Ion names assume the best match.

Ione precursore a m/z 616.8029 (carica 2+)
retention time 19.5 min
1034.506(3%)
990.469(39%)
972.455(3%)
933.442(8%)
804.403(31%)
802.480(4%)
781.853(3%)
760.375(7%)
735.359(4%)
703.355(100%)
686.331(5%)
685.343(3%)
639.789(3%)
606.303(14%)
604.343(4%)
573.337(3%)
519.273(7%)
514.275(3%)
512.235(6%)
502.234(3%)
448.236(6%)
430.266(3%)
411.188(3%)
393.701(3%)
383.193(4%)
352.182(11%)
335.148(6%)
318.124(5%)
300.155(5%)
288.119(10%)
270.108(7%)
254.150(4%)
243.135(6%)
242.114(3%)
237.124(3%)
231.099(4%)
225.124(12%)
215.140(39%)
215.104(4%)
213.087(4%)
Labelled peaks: y_6 at 703.355, a_2 at 215.140, y_9 at 990.469, y_7 at 804.403, y_5 at 606.303, b_2-18 at 225.124, y_6^2 at 352.182, int GET at 288.119, y_8 at 933.442, int GET-18 at 270.108, y_4 at 519.273, b_2 at 243.135, y_2 at 335.148, b_5-18 at 512.235, y_3 at 448.236, y_2-17 at 318.124, b_3 at 300.155, y_6-17 at 686.331, int ET-18 at 213.087, int ET at 231.099, y_9-18 at 972.455, b_4-18 at 411.188, y_6-18 at 685.343, y_7-18^2 at 393.701
Candidates: {"ELGETPSAIC(cam)R": "secure"}
Mods: carbamidomethylation on C10
Calculated mass: 1231.5867 Da
Intensity explained: 86%
Backbone bonds with an ion: 8 of 10
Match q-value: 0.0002
Protein: Cationic protein 8 (LOC113517546, D9MNH4)
Residues: 78-88
Taxon: Galleria mellonella
Observed mass: 1231.591 Da
Order not shown by the fragments: E1-L2, C10-R11

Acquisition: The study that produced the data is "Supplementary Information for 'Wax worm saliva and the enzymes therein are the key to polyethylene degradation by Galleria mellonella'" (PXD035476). The sample was taken from Galleria mellonella. Conditions of this sample: material: saliva; time: larva; medium: beeswax. Protease: trypsin. Instrument: Q Exactive HF.